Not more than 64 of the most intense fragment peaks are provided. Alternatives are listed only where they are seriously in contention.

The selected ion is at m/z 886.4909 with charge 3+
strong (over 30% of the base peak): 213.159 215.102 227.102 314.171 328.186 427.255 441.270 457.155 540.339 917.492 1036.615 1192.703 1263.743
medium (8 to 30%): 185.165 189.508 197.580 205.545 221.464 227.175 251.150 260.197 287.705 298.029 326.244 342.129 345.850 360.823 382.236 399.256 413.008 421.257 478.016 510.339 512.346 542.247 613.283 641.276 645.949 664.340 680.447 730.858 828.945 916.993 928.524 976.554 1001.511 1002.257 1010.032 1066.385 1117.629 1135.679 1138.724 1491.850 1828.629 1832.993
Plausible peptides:
* VDVLLVWPEDDLAGVNLEGLHILK | firm
Mods: none
Molecular formula: C123H197N29O36
Calculated mass: 2656.4476 Da
Precursor error: +1.2 ppm
Intensity explained: 58%
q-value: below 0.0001
Source protein: Bifunctional NAD(P)H-hydrate repair enzyme (nnrE, Q8KD16)
Residues: 82-105
Measured neutral mass: 2656.451 Da
Matched peaks:
b2 215.102
y2 260.197
b3 314.171
int. VLL 326.244
int. DVL 328.186
int. PED 342.129
int. GLHI 421.257
b4 427.255
int. DVLL 441.270
int. PEDD 457.155
y4 510.339
a5 512.346
b5 540.339
int. PEDDLA 641.276
y6 680.447
y17^2 916.993
y18-NH3^2 1001.511
y18^2 1010.032
y9 1036.615
y10 1135.679
y11 1192.703
y12 1263.743
y14 1491.850
y17 1832.993

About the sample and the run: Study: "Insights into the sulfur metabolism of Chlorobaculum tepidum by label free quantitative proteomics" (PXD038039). The sample was prepared from Chlorobaculum tepidum TLS. The proteins underwent trypsin digestion. The data were collected using HCD fragmentation.